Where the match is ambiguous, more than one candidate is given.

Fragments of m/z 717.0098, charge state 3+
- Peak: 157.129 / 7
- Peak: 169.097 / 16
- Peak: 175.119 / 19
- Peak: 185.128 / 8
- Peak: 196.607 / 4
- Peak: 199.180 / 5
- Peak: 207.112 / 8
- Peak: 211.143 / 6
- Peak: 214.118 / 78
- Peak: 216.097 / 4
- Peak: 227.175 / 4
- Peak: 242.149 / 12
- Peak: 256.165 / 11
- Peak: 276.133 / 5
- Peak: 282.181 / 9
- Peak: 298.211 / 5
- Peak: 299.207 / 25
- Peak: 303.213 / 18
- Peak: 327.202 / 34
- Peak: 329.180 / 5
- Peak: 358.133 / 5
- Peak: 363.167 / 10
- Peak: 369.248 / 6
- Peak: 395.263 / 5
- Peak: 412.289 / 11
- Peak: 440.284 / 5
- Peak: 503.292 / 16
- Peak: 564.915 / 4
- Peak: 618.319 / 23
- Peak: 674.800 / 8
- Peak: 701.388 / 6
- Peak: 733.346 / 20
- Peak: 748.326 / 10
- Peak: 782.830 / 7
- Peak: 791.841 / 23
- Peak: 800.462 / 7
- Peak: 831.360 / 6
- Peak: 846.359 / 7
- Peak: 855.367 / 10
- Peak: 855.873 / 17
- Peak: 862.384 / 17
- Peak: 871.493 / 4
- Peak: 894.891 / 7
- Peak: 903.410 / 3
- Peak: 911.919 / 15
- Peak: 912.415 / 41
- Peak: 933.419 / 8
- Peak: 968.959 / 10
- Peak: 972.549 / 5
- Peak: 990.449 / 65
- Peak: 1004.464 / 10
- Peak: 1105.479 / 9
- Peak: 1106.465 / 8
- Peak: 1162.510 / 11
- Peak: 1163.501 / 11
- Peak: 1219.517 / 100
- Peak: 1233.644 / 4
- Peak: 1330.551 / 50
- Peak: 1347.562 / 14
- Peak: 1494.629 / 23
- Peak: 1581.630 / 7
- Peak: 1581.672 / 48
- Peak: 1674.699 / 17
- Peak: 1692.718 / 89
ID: AAALLQSFQGGDGAEDDAEKR (prob. 99%)
Modifications: none; Bond coverage: 17 of 20; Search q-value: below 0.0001; Measured neutral mass: 2148.008 Da; Stretches of unproven order: A18-E19
Assignments:
ion	m/z
y1	175.119
y2	303.213
y4	503.292
y5	618.319
y6	733.346
y7	862.384
y8	933.419
y9	990.449
y10	1105.479
y11	1162.510
y12	1219.517
y13	1347.562
y14	1494.629
y15	1581.672
y16²⁺	855.367
y17²⁺	911.919
b3	214.118
b4	327.202
b5	440.284
y13-NH3	1330.551
y15-NH3²⁺	782.830
y16-NH3	1692.718
y16-H2O²⁺	846.359
y17-NH3²⁺	903.410
a4	299.207
a5	412.289
AL internal	185.128
LL-CO internal	199.180
QS internal	216.097
LL internal	227.175
LQ internal	242.149
AAL internal	256.165
FQ internal	276.133
ALL internal	298.211
LQS internal	329.180
QGGD internal	358.133
QSF internal	363.167
AALL internal	369.248
y16²⁺ 13C	855.873

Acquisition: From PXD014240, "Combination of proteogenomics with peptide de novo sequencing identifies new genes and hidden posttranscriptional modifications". The sample derives from Sordaria macrospora. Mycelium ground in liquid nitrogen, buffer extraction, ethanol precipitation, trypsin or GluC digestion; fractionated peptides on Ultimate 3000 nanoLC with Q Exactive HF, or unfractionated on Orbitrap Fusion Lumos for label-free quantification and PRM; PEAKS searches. Conditions of this sample: strain: R19027 (wild type); genotype: wild type; genome: PRJNA391581; material: mycelium; time: 7 days; medium: BMM liquid medium; method: trypsin digestion, pH 8. Peptides were produced with trypsin as the protease.